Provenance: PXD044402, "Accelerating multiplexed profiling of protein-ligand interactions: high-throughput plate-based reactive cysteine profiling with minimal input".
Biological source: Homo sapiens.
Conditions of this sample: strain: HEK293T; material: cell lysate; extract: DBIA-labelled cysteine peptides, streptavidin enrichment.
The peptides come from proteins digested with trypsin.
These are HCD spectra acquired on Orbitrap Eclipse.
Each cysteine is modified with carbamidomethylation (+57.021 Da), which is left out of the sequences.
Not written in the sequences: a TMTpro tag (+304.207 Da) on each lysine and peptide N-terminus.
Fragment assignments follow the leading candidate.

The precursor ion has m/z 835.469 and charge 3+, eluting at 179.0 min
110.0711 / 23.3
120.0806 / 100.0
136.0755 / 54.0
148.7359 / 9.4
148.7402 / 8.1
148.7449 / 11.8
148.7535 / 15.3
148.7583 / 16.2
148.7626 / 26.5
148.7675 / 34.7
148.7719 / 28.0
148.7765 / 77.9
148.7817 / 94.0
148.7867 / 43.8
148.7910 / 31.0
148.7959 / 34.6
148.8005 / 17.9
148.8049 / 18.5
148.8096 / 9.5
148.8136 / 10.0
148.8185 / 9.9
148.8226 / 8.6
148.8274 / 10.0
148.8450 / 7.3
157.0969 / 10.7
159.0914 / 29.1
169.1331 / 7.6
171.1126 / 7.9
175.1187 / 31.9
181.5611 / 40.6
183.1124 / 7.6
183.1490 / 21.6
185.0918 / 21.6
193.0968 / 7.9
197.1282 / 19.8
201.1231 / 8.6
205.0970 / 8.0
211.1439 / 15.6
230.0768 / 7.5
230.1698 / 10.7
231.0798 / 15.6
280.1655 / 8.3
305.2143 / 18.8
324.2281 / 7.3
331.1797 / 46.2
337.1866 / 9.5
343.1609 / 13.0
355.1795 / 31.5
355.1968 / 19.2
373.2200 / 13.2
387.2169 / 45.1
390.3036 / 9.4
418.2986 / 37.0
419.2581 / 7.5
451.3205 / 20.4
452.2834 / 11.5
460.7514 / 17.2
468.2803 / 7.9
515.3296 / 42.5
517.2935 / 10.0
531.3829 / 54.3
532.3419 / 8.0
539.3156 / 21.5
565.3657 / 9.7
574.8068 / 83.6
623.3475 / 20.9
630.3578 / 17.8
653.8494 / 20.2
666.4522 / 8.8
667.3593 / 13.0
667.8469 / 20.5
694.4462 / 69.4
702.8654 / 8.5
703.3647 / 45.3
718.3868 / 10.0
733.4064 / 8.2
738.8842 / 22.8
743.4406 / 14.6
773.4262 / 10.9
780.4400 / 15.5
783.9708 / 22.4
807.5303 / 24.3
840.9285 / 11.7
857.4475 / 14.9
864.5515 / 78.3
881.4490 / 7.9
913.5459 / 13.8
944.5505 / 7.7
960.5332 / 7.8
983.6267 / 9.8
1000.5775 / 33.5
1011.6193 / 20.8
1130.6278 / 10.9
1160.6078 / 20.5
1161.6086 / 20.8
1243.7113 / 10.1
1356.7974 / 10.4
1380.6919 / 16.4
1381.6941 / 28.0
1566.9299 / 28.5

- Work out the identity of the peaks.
    175.1187 y1
  515.3296 y4
  630.3578 y5
  743.4406 y6
  913.5459 y8
  1000.5775 y9
  1160.6078 y10
  1380.6919 y12
  418.2986 b1
  531.3829 b2
  694.4462 b3
  807.5303 b4
  864.5515 b5
  1011.6193 b6
  738.8842 y13-NH3 2+
  840.9285 y15-NH3 2+
  390.3036 a1
  666.4522 a3
  983.6267 a6
  343.1609 internal IDN
  120.0806 Imm-F
  136.0755 Imm-Y
  305.2143 tag ion
  1161.6086 y10 M+1

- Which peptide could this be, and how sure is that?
  LLYIGFLGYCSGLIDNLIR
How sure: confident, 99%
Competing matches: none

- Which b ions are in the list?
  b1, b2, b3, b4, b5 and b6.

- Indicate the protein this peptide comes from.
  NADH dehydrogenase [ubiquinone] 1 subunit C2 (NDUFC2, O95298), residues 30 to 48 (not unique: other genes encoding it, 1).